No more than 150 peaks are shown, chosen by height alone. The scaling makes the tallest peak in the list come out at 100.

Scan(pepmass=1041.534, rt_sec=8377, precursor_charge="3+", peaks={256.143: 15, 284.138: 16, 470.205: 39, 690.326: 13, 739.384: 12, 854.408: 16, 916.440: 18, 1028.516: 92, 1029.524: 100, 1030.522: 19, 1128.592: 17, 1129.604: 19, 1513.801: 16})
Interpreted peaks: 916.44 y8, 1029.52 y9, 1128.59 y10, 690.33 b6, 1028.52 b10, 256.14 PW-CO internal, 284.14 PW internal, 470.21 PWGE internal, 1030.52 y9 iso1, 1129.60 y10 iso1
Sequences that fit:
#1 AFAERDPAGLPWGELGVDIVIESTGFFTK 0.60
#2 anything else 0.40
Observed mass: 3121.580 Da

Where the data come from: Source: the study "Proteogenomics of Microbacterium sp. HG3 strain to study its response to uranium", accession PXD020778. In terms of species, the sample is from Microbacterium sp. Experimental condition: strain: HG3. Proteolysis was carried out with trypsin. Spectra from Q Exactive HF.